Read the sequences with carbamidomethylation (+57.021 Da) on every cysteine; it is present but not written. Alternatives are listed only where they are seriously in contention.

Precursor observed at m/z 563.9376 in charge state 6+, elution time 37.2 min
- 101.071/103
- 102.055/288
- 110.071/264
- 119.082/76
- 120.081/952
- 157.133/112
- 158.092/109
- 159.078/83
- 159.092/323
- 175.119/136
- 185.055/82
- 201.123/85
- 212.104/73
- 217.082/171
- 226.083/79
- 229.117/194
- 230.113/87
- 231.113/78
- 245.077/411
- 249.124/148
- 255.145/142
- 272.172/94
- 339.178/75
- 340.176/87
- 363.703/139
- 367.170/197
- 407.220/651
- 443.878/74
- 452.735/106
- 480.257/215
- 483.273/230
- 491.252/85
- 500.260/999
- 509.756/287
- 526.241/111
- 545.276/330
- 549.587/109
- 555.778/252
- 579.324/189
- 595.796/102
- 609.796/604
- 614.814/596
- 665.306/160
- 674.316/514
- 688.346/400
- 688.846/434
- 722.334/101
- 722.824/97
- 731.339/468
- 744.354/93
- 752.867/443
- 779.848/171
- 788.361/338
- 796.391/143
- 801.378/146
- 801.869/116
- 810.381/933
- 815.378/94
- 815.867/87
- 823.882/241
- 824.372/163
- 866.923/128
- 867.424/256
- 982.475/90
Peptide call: TGAHLVSTHNAEENNALDEFTQWSSRPNPR
How sure: 0.99
Other candidates: n/a
Precursor error: +1.4 ppm | Matched intensity: 90% | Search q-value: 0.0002 | Protein: Lectin (LOC106597314, A0A1S3QVR5) | Residues: 75-104 | Species: Salmo salar | Neutral mass: 3377.582 Da | Stretches of unproven order: T1-G2, S7-H9, T21-Q22, S25-N28
Fragment matches: 101.071 = imm(Q), 102.055 = imm(E), 110.071 = imm(H), 120.081 = imm(F), 158.092 = y1-NH3, 159.078 = b2, 159.092 = imm(W), 175.119 = y1, 201.123 = LD-CO internal, 212.104 = b3-H2O, 217.082 = DE-CO internal, 229.117 = LD internal, 230.113 = b3, 231.113 = FT-H2O internal, 245.077 = DE internal, 249.124 = FT internal, 255.145 = y2-NH3, 272.172 = y2, 339.178 = a4, 340.176 = b10^3, 363.703 = y6^2, 367.170 = b4, 407.220 = y7^2, 452.735 = b9^2, 480.257 = b5, 491.252 = y8-H2O^2, 500.260 = y8^2, 509.756 = b10^2, 545.276 = b11^2, 549.587 = b16^3, 555.778 = y9-NH3^2, 579.324 = b6, 609.796 = b12^2, 614.814 = y10^2, 665.306 = b13-H2O^2, 674.316 = b13^2, 688.346 = y11^2, 688.846 = y11^2+i, 722.334 = b14-H2O^2, 722.824 = b14-NH3^2, 731.339 = b14^2, 744.354 = y12-NH3^2, 752.867 = y12^2, 779.848 = b15-NH3^2, 788.361 = b15^2, 801.378 = y13-H2O^2, 801.869 = y13-NH3^2, 810.381 = y13^2, 823.882 = b16^2, 866.923 = y14^2, 867.424 = y14^2+i

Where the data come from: Sample source (organism): Salmo salar. Sample conditions: material: blood serum. The digestion used trypsin. Precursors were fragmented using HCD; instrument: Q Exactive.